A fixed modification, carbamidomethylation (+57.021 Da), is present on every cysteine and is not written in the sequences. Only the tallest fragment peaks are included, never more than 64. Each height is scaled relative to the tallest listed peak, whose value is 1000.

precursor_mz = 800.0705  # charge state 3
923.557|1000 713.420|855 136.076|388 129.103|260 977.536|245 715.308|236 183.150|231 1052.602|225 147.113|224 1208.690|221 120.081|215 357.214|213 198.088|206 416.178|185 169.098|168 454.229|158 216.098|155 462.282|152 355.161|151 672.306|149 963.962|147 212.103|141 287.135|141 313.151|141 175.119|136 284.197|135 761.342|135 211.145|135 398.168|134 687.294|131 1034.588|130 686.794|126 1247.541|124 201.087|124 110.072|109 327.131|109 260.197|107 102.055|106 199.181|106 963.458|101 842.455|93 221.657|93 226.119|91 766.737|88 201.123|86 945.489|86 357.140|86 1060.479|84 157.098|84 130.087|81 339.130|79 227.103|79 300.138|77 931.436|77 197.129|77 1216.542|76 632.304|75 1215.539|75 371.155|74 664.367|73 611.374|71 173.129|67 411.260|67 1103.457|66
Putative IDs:
- GSAAEPAMPNTYGVEPLPQEVLK (0.99)
Modifications: none; Theoretical neutral mass: 2397.1886 Da; Species: Homo sapiens; Measured neutral mass: 2397.190 Da; Order not fixed by the main ion series: G1-A3, P6-M8, P9-Y12, P16-L17, P18-V21
Ion assignments: 102.055 (Imm-E); 129.103 (y1-H2O); 130.087 (y1-NH3); 136.076 (Imm-Y); 147.113 (y1); 157.098 (internal-GV); 169.098 (internal-PA); 183.150 (internal-PL-CO); 198.088 (b3-H2O); 201.087 (internal-AE); 211.145 (internal-PL); 212.103 (internal-PN); 216.098 (b3); 226.119 (internal-PQ); 227.103 (internal-EP); 260.197 (y2); 287.135 (b4); 300.138 (internal-PAM); 313.151 (internal-PNT); 355.161 (internal-PQE); 357.214 (y6++); 398.168 (b5-H2O); 416.178 (b5); 454.229 (internal-PQEV); 462.282 (y8++); 632.304 (internal-PNTYGV); 664.367 (internal-PLPQEV); 713.420 (y6); 715.308 (b8); 842.455 (y15++); 923.557 (y8); 1034.588 (y9-H2O); 1052.602 (y9); 1208.690 (y11); 1247.541 (b13)

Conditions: The sample is from Homo sapiens. Conditions of this sample: material: bladder tissue; method: LC-MS/MS, Q Exactive HF. MS/MS fragmentation: HCD.